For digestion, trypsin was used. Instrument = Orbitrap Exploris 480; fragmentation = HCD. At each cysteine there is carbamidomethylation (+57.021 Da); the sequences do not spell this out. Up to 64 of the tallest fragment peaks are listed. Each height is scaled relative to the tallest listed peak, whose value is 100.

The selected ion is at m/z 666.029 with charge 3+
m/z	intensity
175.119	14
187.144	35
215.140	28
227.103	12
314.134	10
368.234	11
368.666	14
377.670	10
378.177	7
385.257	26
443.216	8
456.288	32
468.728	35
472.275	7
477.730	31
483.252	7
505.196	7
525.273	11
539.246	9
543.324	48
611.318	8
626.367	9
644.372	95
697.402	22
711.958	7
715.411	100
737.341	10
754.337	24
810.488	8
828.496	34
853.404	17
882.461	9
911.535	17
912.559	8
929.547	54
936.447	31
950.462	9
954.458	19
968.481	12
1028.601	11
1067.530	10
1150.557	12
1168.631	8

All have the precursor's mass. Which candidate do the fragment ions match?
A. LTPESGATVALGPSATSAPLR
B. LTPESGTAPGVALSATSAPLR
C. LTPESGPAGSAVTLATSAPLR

Answer: C (LTPESGPAGSAVTLATSAPLR). Totals of matched b and y ions: 7 for A, 7 for B and 12 for C.

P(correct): 0.99
Peak annotations: y(1) at 175.119, a(2) at 187.144, b(2) at 215.140, internal PE at 227.103, internal PES at 314.134, y(3)-NH3 at 368.234, y(3) at 385.257, y(4) at 456.288, internal PESGPA at 539.246, y(5) at 543.324, y(6)-H2O at 626.367, y(6) at 644.372, y(7)-H2O at 697.402, y(7) at 715.411, y(8)-H2O at 810.488, y(8) at 828.496, y(19)-H2O++ at 882.461, y(9)-H2O at 911.535, y(9) at 929.547, b(11)-H2O at 950.462, b(11) at 968.481, y(10) at 1028.601, b(12) at 1067.530, b(13)-H2O at 1150.557